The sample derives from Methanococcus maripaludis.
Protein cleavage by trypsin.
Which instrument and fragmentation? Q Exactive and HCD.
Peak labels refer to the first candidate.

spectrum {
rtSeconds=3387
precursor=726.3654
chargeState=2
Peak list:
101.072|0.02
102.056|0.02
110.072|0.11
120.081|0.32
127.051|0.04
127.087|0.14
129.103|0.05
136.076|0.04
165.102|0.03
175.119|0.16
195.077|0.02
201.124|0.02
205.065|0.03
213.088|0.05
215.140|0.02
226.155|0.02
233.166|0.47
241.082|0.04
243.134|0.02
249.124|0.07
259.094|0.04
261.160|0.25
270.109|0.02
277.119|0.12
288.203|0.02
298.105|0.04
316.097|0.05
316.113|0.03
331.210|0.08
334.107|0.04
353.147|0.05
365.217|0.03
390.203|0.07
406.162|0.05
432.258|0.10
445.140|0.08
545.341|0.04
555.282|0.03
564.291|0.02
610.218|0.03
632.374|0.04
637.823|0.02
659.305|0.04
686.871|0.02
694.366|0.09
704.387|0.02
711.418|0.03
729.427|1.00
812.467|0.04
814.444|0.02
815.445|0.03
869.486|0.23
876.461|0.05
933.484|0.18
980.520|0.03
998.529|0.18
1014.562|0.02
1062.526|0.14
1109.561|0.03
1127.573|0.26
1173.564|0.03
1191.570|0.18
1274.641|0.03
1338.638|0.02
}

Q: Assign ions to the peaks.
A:
175.119 → y1
331.210 → y3
432.258 → y4
545.341 → y5
632.374 → y6
729.427 → y7
365.217 → y7^2
876.461 → y8
933.484 → y9
1062.526 → y10
1191.570 → y11
1338.638 → y12
261.160 → b2
390.203 → b3
711.418 → y7-H2O
812.467 → y8-CH4SO
869.486 → y9-CH4SO
998.529 → y10-CH4SO
1127.573 → y11-CH4SO
1173.564 → y11-H2O
1274.641 → y12-CH4SO
659.305 → b6-CH4SO
233.166 → a2
694.366 → precursor-CH4SO^2
201.124 → internal SL
205.065 → internal GM(ox)
215.140 → internal LT
241.082 → internal EE-H2O
249.124 → internal FE-CO
259.094 → internal EE
277.119 → internal FE
298.105 → internal EEG-H2O
316.097 → internal EGM(ox)-H2O
316.113 → internal EEG
334.107 → internal EGM(ox)
406.162 → internal FEE
102.056 → Imm-E
120.081 → Imm-F

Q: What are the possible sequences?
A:
- IFEEGM(ox)PSLTGVR	0.99

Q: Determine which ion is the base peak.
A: Peak m/z 729.427 -> y7: the last 7 residues (PSLTGVR), charge 1+.

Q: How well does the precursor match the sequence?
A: m/z (calc) = 726.3636; error = +2.5 ppm.

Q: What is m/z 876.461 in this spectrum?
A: Ion: y8. m/z: 876.461. Corresponds to the last 8 residues (MPSLTGVR), charge 1+.